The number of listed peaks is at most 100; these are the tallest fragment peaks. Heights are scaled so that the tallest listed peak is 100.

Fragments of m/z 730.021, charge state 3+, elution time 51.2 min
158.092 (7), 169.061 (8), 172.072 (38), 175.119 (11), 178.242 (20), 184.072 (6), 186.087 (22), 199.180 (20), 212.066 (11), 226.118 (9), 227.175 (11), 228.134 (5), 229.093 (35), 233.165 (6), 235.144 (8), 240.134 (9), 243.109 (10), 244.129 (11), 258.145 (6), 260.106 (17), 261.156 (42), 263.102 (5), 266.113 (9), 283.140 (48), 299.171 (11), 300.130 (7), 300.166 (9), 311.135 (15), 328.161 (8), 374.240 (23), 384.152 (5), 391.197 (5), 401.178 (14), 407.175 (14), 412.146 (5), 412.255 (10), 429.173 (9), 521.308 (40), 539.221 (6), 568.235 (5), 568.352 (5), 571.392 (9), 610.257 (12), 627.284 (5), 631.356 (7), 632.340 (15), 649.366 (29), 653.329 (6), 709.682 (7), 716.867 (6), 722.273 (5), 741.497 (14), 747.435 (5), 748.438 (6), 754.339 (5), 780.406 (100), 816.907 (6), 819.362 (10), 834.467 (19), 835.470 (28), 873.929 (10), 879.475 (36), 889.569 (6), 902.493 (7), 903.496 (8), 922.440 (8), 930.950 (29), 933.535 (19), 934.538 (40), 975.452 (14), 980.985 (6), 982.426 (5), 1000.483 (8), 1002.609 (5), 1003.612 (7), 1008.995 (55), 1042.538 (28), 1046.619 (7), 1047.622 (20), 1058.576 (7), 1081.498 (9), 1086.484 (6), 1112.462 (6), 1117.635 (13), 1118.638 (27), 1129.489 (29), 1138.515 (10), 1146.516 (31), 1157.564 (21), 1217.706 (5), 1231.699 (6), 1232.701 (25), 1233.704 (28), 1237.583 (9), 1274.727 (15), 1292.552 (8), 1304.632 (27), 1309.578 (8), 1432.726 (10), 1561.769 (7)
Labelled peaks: 261.156: y2 +NK, 374.240: y3 +L, 521.308: y4 +F, 649.366: y5 +Q, 780.406: y6 +M, 879.475: y7 +V, 1042.538: y8 +Y, 1157.564: y9 +D, 1304.632: y10 +F, 1432.726: y11 +K, 716.867: y11++, 1561.769: y12 +E, 816.907: y13++ +A, 873.929: y14++ +N, 930.950: y15++ +N, 1008.995: y17++ +GV, 172.072: b1 +[Carbamyl]-Q, 229.093: b2 +G, 328.161: b3 +V, 627.284: b6 +NNA, 1146.516: b10, 1309.578: b11 +Y, 244.129: y2-NH3, 632.340: y5-NH3, 922.440: y15-NH3++, 1000.483: y17-NH3++, 212.066: b2-NH3, 311.135: b3-NH3, 539.221: b5-NH3, 610.257: b6-NH3, 1129.489: b10-NH3, 1292.552: b11-NH3, 300.166: a3, 158.092: internal NA-CO, 186.087: internal NA, 228.134: internal LN, 240.134: internal EK-H2O, 258.145: internal EK, 260.106: internal MQ, 263.102: internal FD, 300.130: internal NNA, 391.197: internal KFD, 407.175: internal MQF, 429.173: internal NNAE
Call: [Carbamyl]-QGVNNAEKFDYVMQFLNK 80%
Precursor neutral mass: 2187.041 Da

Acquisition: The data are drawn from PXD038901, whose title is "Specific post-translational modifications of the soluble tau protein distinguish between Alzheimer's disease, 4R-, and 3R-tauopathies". Sample source (organism): Homo sapiens. Sample details: material: post mortem brain cortex. Digestion: trypsin. Tandem mass spectra were obtained on Orbitrap Fusion Lumos by means of HCD fragmentation.